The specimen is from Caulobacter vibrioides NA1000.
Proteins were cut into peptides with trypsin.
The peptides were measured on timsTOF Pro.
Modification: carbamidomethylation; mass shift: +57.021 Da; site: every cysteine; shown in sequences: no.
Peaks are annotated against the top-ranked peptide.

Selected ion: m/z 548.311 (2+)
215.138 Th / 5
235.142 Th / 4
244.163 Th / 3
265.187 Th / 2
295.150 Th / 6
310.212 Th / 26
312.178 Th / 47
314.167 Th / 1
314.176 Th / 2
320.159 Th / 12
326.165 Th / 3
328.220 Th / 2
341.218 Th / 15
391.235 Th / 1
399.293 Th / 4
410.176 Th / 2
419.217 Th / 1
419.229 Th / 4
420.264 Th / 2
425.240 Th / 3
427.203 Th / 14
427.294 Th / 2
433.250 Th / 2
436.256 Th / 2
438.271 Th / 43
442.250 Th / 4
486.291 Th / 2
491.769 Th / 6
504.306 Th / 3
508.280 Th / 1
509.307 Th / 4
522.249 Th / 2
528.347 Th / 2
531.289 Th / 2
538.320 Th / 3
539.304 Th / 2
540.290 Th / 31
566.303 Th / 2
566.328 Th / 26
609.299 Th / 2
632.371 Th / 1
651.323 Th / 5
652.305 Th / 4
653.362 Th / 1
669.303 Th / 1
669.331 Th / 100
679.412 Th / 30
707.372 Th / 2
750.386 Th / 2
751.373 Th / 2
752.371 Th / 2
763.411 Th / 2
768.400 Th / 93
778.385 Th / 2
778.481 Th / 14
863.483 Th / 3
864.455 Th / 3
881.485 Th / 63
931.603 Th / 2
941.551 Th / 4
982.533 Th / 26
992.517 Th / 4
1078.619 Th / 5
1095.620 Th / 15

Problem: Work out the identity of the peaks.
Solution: 312.178 -> y2, 427.203 -> y3, 540.290 -> y4, 669.331 -> y5, 768.400 -> y6, 881.485 -> y7, 982.533 -> y8, 491.769 -> y8^2+, 215.138 -> b2, 328.220 -> b3, 427.294 -> b4, 295.150 -> y2-NH3, 410.176 -> y3-NH3, 651.323 -> y5-H2O, 652.305 -> y5-NH3, 326.165 -> y5-H2O^2+, 750.386 -> y6-H2O, 751.373 -> y6-NH3, 863.483 -> y7-H2O, 864.455 -> y7-NH3, 310.212 -> b3-H2O, 538.320 -> b5-H2O, 399.293 -> a4, 539.304 -> p-H2O^2+, 1095.620 -> p

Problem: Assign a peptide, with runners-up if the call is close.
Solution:
1. LTLVELDHR	99%

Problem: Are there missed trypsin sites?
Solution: Missed sites: 0.

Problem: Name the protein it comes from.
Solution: 16S rRNA m(2)G 1207 methyltransferase RsmC (CCNA_01914, A0A0H3C929), residues 191 to 199.

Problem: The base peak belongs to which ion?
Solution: The ion y5 gives the peak at m/z 669.331; it corresponds to the last 5 residues (ELDHR), charge 1+.

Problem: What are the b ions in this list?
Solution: b2, b3 and b4.